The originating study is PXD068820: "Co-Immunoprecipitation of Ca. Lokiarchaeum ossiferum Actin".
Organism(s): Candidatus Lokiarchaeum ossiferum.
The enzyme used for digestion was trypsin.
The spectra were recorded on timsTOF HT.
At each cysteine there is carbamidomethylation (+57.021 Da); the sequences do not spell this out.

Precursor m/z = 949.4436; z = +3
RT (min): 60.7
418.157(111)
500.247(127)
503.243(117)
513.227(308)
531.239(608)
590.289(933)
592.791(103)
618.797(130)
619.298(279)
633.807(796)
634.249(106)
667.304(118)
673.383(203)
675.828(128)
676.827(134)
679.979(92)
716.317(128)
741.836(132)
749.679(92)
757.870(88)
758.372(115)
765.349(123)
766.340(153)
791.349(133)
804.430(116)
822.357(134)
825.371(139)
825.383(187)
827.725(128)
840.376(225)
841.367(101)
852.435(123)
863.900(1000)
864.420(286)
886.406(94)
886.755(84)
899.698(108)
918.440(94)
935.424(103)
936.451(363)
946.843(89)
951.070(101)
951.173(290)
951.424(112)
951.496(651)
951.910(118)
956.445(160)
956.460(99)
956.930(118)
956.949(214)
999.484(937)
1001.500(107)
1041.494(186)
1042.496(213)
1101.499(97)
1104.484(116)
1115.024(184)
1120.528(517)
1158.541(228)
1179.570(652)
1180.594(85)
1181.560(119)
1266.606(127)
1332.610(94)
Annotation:
673.383: y6
804.430: y7 +M
1179.570: y10 +PDY
590.289: y10^2
1266.606: y11 +S
633.807: y11^2
757.870: y13^2 +FT
863.900: y15^2 +PD
956.445: y17^2 +GQ
1041.494: y19^2 +GI
1115.024: y20^2 +F
1158.541: y21^2 +S
418.157: b5
531.239: b6 +I
765.349: b8 +SF
822.357: b9 +G
1120.528: b12 +IGQ
1332.610: b14 +PD
675.828: y12-NH3^2
513.227: b6-H2O
503.243: a6
758.372: y13^2 isotope
956.949: y17^2 isotope
Rank 1: SGSDAISFGIGQPDFTSPDYMNDAIIK (prob. 90%)
Calculated monoisotopic mass: 2845.3116 Da; Precursor mass error: -0.9 ppm; Bond coverage: 12 of 26; From protein: Aromatic-amino-acid aminotransferase 2 (NEF87_002444, A0ABY6HUD6); Position in protein: 26-52; Residues whose order the peaks leave open: S1-A5, G11-Q12, P13-D14, F15-T16, P18-Y20, N22-K27